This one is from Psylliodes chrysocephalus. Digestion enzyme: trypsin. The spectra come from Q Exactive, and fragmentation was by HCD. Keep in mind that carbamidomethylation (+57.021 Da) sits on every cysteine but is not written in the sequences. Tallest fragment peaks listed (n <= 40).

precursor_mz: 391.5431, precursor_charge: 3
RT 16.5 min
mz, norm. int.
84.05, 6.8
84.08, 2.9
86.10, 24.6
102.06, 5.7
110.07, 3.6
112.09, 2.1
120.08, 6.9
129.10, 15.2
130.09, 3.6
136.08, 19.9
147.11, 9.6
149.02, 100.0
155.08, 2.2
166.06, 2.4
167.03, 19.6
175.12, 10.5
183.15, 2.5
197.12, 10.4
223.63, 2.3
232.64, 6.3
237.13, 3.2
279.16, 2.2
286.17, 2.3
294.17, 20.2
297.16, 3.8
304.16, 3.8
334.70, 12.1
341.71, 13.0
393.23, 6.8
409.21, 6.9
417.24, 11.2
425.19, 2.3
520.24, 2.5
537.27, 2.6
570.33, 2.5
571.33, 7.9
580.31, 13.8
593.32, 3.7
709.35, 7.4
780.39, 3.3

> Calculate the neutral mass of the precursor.
By the relation M = (m/z − 1.00728) × 3, M is 1171.607 Da.

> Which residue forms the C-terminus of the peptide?
R = arginine.

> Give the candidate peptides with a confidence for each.
RHVAEYIER
Assignment confidence: 99%

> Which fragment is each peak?
175.12 = y1, 304.16 = y2, 417.24 = y3, 580.31 = y4, 709.35 = y5, 780.39 = y6, 294.17 = b2, 393.23 = b3, 197.12 = b3(2+), 232.64 = b4(2+), 593.32 = b5, 297.16 = b5(2+), 223.63 = b4-18(2+), 84.05 = imm E-18, 86.10 = imm L/I, 102.06 = imm E, 110.07 = imm H, 112.09 = imm R-17, 136.08 = imm Y

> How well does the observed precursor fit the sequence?
Against the calculated m/z of 391.5439, the error is -2.0 ppm.